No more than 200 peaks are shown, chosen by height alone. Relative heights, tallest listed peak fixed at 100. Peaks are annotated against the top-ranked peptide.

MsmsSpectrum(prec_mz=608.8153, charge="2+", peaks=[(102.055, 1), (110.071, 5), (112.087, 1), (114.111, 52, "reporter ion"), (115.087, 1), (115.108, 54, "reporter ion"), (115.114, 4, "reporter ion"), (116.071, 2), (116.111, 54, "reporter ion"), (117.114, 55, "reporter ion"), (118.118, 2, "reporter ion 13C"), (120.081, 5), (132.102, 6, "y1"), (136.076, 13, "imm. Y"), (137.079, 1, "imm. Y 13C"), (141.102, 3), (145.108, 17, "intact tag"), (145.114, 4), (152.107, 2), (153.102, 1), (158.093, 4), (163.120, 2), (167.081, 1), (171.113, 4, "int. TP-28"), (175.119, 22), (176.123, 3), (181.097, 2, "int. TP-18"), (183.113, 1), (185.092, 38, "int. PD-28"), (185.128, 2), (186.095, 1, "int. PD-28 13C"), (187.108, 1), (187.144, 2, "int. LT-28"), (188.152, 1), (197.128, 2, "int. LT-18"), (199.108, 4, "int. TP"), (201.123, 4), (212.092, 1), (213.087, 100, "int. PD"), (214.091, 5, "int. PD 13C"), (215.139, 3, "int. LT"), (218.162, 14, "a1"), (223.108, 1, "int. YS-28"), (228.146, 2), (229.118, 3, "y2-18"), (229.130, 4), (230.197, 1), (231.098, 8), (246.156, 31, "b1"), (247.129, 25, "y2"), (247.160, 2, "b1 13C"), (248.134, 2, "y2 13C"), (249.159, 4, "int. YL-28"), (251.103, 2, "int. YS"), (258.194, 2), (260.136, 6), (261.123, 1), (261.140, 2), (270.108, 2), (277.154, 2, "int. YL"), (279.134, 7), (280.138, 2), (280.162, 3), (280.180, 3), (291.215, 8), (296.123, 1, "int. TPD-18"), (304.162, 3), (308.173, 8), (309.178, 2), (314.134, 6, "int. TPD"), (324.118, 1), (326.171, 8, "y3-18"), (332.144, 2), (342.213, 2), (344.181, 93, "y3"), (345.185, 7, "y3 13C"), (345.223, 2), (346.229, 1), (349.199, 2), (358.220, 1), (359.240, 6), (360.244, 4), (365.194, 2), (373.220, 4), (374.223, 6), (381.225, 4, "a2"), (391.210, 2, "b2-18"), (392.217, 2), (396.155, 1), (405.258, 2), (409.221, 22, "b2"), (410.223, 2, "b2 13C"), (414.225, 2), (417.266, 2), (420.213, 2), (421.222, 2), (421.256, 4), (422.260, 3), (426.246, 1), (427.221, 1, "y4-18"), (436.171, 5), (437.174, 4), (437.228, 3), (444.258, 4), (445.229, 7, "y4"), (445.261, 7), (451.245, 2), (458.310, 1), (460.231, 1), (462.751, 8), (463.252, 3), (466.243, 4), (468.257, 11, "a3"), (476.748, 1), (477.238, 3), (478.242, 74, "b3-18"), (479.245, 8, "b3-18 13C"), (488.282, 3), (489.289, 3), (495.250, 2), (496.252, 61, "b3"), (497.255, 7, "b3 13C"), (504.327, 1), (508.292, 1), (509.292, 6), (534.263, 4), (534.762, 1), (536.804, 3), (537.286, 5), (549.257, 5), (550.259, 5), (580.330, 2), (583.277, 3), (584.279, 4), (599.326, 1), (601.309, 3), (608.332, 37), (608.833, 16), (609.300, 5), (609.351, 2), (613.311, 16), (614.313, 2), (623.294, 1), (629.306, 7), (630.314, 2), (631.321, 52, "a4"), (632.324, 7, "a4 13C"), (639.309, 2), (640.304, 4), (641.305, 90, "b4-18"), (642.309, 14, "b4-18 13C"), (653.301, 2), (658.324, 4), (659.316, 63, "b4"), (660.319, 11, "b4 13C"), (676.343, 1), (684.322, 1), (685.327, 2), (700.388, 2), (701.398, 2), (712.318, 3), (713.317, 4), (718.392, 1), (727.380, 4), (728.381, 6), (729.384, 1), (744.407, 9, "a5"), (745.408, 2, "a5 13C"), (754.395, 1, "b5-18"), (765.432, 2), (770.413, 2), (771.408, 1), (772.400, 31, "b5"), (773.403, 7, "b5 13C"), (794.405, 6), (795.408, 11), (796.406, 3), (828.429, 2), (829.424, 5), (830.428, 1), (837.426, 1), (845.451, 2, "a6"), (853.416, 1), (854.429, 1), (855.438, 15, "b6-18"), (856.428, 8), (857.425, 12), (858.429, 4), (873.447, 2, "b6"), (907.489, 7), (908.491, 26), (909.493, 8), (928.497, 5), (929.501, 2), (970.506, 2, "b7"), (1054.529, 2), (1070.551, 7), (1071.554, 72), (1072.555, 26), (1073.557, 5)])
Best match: (itraq4)-TYSYLTPDL (0.99)
Calculated mass: 1215.6145 Da
Precursor mass error: +1.3 ppm
Bonds covered: 8 of 8
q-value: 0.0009
From protein: Small ribosomal subunit protein uS5 (Rps2, P25444)
Residues: 247-255
Organism: Mus musculus
Peptide ends: one end was not made by the enzyme
Residues the ladder does not order: none

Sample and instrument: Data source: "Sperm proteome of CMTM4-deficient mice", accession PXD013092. Origin (species): Mus musculus. Enzyme used for proteolysis: trypsin. The measurements were made on Q Exactive.